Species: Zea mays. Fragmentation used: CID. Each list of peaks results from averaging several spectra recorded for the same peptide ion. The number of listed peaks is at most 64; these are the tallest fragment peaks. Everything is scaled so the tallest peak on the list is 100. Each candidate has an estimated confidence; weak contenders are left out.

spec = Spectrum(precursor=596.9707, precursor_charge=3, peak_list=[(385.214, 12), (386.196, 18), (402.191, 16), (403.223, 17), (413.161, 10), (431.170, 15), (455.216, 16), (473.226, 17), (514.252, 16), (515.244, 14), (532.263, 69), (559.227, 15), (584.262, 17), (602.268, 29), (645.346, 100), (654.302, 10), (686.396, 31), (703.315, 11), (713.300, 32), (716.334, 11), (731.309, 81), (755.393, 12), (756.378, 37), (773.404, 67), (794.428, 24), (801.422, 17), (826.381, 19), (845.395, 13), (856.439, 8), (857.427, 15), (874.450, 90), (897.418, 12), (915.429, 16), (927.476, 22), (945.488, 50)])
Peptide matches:
#1 TAQTAEELATQIEQQK, probability 99%
Mods: none; Elemental formula: C74H125N21O30; Monoisotopic mass: 1787.8901 Da
Matched peaks:
  385.214 y3-H2O
  386.196 y3-NH3
  402.191 b4
  403.223 y3
  431.170 int(TAEE)
  455.216 b5-H2O
  473.226 b5
  514.252 y4-H2O
  532.263 y4
  584.262 b6-H2O
  602.268 b6
  645.346 y5
  703.315 a7
  713.300 b7-H2O
  731.309 b7
  755.393 y6-H2O
  756.378 y6-NH3
  773.404 y6
  826.381 b8-H2O
  856.439 y7-H2O
  857.427 y7-NH3
  874.450 y7
  897.418 b9-H2O
  915.429 b9
  927.476 y8-H2O
  945.488 y8